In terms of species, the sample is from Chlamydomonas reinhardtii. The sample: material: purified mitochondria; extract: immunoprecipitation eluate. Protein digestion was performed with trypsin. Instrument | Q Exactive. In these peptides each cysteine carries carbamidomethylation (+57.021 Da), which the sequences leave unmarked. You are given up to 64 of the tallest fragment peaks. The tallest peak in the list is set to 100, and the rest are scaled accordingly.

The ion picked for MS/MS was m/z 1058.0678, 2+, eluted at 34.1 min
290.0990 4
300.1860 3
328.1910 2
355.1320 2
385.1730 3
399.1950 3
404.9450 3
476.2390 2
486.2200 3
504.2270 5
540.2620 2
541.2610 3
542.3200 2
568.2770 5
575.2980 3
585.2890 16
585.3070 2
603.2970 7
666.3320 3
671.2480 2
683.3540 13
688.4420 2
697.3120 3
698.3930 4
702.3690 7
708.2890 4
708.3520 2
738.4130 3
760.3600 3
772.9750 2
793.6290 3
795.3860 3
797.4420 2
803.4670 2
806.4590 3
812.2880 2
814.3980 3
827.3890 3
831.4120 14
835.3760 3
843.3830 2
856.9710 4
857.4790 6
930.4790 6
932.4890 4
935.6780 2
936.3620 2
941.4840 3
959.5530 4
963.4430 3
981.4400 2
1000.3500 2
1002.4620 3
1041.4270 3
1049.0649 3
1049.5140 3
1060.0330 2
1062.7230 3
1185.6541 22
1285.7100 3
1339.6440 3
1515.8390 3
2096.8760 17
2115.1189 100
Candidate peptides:
1) SDSLTVVEVPEGVDSNKIVK: 99%
Mods: none | Error: +4.9 ppm | Explained intensity: 59% | Order not fixed by the main ion series: S1-S3, P10-E11, G12-V13, S15-K20
Fragment ions: b3 290.10 | b4-H2O 385.17 | a5 476.24 | b5-H2O 486.22 | b5 504.23 | b6-H2O 585.29 | b6 603.30 | y6 688.44 | b7 702.37 | y15-H2O^2 797.44 | y7 803.47 | y15^2 806.46 | b8 831.41 | y16^2 856.97 | y16^2 13C 857.48 | b9 930.48 | y9 959.55 | precursor-H2O^2 1049.06 | y11 1185.65 | precursor 2115.12